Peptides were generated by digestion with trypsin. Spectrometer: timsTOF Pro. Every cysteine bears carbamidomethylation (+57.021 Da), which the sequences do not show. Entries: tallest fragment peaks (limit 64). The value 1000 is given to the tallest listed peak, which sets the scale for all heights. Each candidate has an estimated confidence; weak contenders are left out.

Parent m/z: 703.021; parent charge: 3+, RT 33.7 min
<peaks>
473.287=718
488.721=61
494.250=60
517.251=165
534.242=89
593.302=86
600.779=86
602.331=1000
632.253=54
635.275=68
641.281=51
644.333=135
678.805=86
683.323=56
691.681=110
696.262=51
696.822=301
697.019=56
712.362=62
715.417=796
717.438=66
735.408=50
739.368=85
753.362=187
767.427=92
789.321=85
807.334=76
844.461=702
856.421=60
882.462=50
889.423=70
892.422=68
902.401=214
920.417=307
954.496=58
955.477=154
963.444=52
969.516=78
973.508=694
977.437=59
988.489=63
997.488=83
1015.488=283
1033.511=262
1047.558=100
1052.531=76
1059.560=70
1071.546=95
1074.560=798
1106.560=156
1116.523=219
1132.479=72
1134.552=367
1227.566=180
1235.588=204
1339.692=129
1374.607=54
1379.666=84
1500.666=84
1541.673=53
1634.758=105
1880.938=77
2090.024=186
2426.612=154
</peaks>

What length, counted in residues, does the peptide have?
Length: 18 residues.

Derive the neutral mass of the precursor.
2106.041 Da, where the mass equals 3 times (m/z − 1.00728).

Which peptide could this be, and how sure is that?
EM[Oxidation]KETN[Deamidated]GLLTEELEGLQR
How sure: high, 95%

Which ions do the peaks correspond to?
{"473.29": "y4", "517.25": "b9++", "602.33": "y5", "635.28": "b5", "696.82": "b12++", "697.02": "precursor-H2O+++", "715.42": "y6", "753.36": "b13++", "789.32": "b7-H2O", "807.33": "b7", "844.46": "y7", "892.42": "a8", "902.40": "b8-H2O", "920.42": "b8", "955.48": "y8-H2O", "973.51": "y8", "1015.49": "b9-H2O", "1033.51": "b9", "1074.56": "y9", "1116.52": "b10-H2O", "1134.55": "b10", "1374.61": "b12-H2O", "1634.76": "b14"}